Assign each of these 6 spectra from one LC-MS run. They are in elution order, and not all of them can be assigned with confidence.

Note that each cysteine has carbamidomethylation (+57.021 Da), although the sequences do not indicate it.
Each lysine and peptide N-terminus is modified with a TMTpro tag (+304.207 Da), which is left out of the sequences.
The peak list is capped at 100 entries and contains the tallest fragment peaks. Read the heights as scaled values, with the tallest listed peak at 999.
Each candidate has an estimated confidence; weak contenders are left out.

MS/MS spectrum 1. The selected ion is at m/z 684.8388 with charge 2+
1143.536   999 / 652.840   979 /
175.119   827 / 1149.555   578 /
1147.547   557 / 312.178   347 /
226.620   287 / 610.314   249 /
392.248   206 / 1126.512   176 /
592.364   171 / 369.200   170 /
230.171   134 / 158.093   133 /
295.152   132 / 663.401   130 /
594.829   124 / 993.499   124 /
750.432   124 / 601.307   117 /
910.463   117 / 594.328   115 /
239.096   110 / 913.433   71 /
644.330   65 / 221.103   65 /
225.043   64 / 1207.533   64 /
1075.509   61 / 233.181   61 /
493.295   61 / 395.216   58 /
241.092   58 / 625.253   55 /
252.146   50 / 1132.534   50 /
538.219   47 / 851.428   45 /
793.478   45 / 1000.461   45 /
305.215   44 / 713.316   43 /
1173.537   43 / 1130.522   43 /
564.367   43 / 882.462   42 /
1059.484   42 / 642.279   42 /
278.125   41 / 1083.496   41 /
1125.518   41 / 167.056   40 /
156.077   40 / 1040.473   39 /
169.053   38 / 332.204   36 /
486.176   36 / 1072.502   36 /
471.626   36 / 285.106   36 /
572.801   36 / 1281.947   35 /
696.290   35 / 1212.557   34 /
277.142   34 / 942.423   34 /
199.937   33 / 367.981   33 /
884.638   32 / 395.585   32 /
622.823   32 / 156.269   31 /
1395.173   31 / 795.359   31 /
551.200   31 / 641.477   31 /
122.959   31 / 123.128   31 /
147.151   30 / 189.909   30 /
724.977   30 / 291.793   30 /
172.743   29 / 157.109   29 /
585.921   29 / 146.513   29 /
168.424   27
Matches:
  STVASCM[Oxidation]HR [secure, 99%]
Species: Rattus norvegicus
Peak assignments:
parent-64^2: 652.840
y1: 175.119
y2: 312.178
b1: 392.248
b3: 592.364
y1-17: 158.093
y2-17: 295.152
b4: 663.401
b7-64: 993.499
b5: 750.432
b6: 910.463
y8-64: 913.433
b2: 493.295
y3-64: 395.216
cleaved tag: 305.215
y6-64: 713.316
a3: 564.367
y5-64: 642.279
y1-18: 157.109

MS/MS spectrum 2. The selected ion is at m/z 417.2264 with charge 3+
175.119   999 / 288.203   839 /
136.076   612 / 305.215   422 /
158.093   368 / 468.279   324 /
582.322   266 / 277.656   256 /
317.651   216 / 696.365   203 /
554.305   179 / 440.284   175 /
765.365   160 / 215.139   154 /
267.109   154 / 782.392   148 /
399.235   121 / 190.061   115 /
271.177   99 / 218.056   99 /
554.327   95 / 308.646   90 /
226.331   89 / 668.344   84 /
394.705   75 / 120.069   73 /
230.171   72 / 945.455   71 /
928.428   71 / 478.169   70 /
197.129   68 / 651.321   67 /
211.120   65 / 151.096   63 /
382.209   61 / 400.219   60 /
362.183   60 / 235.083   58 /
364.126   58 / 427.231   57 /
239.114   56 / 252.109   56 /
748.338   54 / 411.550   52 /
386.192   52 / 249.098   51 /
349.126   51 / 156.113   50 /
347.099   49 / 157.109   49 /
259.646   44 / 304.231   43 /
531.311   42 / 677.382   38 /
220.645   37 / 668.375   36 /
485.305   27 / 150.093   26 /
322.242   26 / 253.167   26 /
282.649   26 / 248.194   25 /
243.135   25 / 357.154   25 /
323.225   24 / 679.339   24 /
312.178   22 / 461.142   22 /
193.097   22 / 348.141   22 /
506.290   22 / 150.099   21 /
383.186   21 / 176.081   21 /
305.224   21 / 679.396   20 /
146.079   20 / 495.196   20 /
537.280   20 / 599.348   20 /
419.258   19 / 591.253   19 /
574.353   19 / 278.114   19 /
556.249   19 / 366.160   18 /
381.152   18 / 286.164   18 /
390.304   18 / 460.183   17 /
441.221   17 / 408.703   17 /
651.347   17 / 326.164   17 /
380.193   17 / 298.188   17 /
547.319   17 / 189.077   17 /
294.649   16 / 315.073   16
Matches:
  YNNHEIR [probable, 95%]
Peak assignments:
y1: 175.119
y2: 288.203
imm(Y): 136.076
cleaved tag: 305.215
y1-17: 158.093
b1: 468.279
b2: 582.322
y4^2: 277.656
b3: 696.365
y4: 554.305
a1: 440.284
y6-17: 765.365
internal-EI-28: 215.139
internal-HE: 267.109
y6: 782.392
y3-18: 399.235
y2-17: 271.177
a2: 554.327
y5: 668.344
y5-17: 651.321
y3-17: 400.219
internal-HEI-18: 362.183
internal-HE-28: 239.114
internal-NH: 252.109
parent-17^3: 411.550
internal-HE-18: 249.098
y1-18: 157.109
a3: 668.375
internal-EI: 243.135
b3-17: 679.339
y6-17^2: 383.186
internal-NNHE: 495.196
y4-17: 537.280
internal-NHE: 381.152
b4-17^2: 408.703
y5-17^2: 326.164
internal-HEI: 380.193

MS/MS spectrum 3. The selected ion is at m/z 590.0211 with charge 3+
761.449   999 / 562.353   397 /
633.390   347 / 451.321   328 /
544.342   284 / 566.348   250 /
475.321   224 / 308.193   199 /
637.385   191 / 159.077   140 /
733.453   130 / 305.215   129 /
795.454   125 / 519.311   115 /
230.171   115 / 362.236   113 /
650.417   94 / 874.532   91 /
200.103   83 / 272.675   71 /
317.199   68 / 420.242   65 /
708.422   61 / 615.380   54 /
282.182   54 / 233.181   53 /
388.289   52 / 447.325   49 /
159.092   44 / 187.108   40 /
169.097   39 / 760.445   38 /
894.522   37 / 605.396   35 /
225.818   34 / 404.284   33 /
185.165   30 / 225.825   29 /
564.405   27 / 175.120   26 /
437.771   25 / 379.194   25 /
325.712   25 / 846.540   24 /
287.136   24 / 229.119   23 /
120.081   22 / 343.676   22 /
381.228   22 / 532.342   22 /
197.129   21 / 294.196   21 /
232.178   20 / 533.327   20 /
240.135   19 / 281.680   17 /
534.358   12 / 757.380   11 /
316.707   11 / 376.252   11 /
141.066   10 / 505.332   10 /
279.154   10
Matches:
  GISAQIVSAADK [secure, 99%]
Peak assignments:
b5: 761.449
b3: 562.353
b4: 633.390
y1: 451.321
b3-18: 544.342
y2: 566.348
b2: 475.321
y3: 637.385
internal-SA: 159.077
a5: 733.453
cleaved tag: 305.215
y5: 795.454
b1: 362.236
b6: 874.532
internal-AQ: 200.103
y4: 708.422
b4-18: 615.380
a2: 447.325
internal-VS: 187.108
internal-VS-18: 169.097
y6: 894.522
a4: 605.396
a6: 846.540
internal-SAQ: 287.136
a3: 534.358
internal-SA-18: 141.066

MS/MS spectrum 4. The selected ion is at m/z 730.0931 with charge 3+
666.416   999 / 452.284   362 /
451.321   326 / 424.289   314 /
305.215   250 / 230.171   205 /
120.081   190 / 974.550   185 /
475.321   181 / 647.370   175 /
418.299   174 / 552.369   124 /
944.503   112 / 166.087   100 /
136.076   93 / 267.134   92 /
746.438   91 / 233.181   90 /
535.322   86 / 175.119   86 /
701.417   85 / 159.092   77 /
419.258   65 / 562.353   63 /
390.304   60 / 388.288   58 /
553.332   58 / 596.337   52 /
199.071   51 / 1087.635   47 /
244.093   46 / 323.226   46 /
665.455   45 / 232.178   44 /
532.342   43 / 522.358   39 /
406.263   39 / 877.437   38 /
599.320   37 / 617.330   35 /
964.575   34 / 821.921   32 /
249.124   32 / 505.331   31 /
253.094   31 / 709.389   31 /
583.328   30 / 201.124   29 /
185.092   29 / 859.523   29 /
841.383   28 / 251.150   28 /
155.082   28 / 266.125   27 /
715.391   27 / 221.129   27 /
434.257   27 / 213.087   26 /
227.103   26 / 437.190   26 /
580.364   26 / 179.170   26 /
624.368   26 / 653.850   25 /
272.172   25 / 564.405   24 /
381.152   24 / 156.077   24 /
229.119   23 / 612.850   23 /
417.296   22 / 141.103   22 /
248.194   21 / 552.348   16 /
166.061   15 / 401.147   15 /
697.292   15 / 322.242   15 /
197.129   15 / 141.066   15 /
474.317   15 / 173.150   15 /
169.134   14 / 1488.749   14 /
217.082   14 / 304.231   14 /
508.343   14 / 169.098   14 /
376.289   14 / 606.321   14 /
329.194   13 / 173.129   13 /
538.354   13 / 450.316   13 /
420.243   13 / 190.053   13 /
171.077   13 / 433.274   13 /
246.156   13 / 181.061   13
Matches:
  NLDVLDLHGNQITK [secure, 99%]
Species: Rattus norvegicus
Peak assignments:
y1: 451.321
cleaved tag: 305.215
b6: 974.550
b3: 647.370
y2: 552.369
b4: 746.438
b1: 419.258
b7: 1087.635
y3: 665.455
b2: 532.342
y6: 964.575
b5: 859.523
b8^2: 612.850

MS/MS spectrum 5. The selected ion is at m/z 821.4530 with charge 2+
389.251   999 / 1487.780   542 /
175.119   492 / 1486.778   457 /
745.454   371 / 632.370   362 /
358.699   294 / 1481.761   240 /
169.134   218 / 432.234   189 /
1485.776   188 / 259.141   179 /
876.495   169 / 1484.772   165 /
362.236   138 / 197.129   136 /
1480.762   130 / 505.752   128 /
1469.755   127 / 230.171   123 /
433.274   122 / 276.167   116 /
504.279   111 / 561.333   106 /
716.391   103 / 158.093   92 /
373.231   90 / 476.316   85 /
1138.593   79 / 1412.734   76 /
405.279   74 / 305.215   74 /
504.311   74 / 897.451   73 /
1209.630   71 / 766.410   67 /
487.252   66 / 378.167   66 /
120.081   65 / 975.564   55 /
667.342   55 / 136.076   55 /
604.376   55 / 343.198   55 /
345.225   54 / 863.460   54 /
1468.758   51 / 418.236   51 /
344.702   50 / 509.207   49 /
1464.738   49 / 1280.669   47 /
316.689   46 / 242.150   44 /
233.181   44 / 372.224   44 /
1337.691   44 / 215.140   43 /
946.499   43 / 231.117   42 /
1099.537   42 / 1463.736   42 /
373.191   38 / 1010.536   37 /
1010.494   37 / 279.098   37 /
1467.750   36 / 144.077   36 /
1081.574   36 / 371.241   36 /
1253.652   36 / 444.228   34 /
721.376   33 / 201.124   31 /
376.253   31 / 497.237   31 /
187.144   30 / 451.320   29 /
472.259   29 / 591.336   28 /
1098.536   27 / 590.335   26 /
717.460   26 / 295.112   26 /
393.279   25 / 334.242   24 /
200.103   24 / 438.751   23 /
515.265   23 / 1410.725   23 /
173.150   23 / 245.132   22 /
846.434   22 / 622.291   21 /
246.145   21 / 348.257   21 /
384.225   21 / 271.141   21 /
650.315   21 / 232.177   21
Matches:
  GAAGALMVYDITR [secure, 99%]
Species: Rattus norvegicus
Peak assignments:
y3: 389.251
y1: 175.119
b6: 745.454
b5: 632.370
y2-17: 259.141
b7: 876.495
b1: 362.236
internal-IT-18: 197.129
b2: 433.274
y2: 276.167
y4: 504.279
b4: 561.333
y1-17: 158.093
a3: 476.316
y10: 1138.593
a2: 405.279
cleaved tag: 305.215
b3: 504.311
y7: 897.451
y11: 1209.630
y6: 766.410
y4-17: 487.252
internal-VYD: 378.167
b8: 975.564
y5: 667.342
imm(Y): 136.076
a5: 604.376
internal-MVYD: 509.207
y12: 1280.669
internal-GAL: 242.150
y3-17: 372.224
internal-IT: 215.140
internal-MV: 231.117
internal-GALM: 373.191
y8: 1010.536
internal-YD: 279.098
y9: 1081.574
y3-18: 371.241
b10: 1253.652
internal-IT-28: 187.144
a6: 717.460
a1: 334.242
internal-AAG: 200.103
internal-LM: 245.132
internal-AAGA: 271.141
y5-17: 650.315

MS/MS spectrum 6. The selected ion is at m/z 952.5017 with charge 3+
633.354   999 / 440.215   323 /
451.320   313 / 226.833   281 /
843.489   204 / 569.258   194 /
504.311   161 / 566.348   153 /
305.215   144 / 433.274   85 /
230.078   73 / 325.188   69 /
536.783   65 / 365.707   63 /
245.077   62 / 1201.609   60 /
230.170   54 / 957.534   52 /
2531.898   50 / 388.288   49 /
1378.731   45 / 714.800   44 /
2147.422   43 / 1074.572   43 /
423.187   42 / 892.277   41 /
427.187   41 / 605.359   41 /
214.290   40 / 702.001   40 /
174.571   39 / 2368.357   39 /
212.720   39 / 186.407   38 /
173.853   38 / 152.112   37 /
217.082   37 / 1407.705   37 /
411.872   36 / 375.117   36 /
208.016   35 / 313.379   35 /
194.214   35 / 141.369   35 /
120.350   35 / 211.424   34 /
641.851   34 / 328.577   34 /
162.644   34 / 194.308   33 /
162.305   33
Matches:
  QAEPLNDEVLLAMEDM[Oxidation]GLDK [uncertain, 55%]
  QAEPLNDEVLLAM[Oxidation]EDMGLDK [outside chance, 35%]
The doubt is over which residue is modified.
Species: Rattus norvegicus
Peak assignments for the first candidate:
b3: 633.354
internal-PLND: 440.215
y1: 451.320
b5: 843.489
internal-PLNDE: 569.258
b2: 504.311
y2: 566.348
cleaved tag: 305.215
b1: 433.274
internal-ND: 230.078
internal-PLN: 325.188
internal-DE: 245.077
b8: 1201.609
b6: 957.534
y10-64: 1378.731
a3: 605.359
internal-DE-28: 217.082

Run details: Sample source (organism): Rattus norvegicus. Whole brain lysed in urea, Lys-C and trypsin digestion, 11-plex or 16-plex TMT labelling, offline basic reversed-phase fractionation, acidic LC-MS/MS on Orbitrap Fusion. Enzymatic digestion was performed using trypsin. Fragmentation: HCD; instrument: Orbitrap Fusion.